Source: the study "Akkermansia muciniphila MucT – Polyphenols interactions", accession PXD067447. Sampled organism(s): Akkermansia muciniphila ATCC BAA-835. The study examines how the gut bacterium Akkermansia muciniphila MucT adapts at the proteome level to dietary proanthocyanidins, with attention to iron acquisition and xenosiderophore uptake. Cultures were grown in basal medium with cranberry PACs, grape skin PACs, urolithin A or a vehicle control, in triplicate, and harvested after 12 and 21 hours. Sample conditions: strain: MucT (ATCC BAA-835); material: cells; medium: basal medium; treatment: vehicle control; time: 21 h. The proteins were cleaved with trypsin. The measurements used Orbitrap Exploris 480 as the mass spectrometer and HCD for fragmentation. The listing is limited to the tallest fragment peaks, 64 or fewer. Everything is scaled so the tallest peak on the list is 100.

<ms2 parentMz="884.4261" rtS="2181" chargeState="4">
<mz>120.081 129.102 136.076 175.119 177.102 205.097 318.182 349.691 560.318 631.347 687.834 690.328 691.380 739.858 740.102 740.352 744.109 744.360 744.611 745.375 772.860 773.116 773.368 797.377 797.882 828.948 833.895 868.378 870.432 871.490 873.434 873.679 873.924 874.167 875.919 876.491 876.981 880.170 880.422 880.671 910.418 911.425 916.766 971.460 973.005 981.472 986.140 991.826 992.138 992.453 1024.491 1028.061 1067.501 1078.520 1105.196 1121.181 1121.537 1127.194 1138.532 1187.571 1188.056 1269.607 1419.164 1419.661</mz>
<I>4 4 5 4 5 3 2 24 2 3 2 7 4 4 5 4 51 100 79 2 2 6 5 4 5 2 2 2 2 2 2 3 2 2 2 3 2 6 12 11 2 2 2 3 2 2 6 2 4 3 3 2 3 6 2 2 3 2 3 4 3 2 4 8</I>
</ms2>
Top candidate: GFLEDPEWNRLQQRGDVDFAYANDFGRYR
Match confidence: high, 90%
Mods: none
Elemental formula: C158H224N46O48
Error: +7.1 ppm
Share of listed intensity explained: 26%
Source protein: Twitching motility protein (Amuc_0165, B2ULW5)
Organism: Akkermansia muciniphila
Residues the ladder does not order: G1-F2, E4-D16, V17-D18, F19-A20, Y21-D24, F25-Y28
Identified fragments:
m/z 120.081: imm(F)
m/z 136.076: imm(Y)
m/z 175.119: y1
m/z 177.102: a2
m/z 205.097: b2
m/z 318.182: b3
m/z 349.691: y5++
m/z 690.328: y11++
m/z 797.377: y13++
m/z 797.882: y13++ 13C
m/z 880.170: precursor-NH3++++
m/z 880.422: precursor-NH3++++ 13C
m/z 880.671: precursor-NH3++++ 13C2
m/z 910.418: y7-NH3
m/z 911.425: y7-NH3 13C
m/z 971.460: b16++
m/z 1078.520: b18++
m/z 1187.571: b20++
m/z 1419.164: b24++
m/z 1419.661: b24++ 13C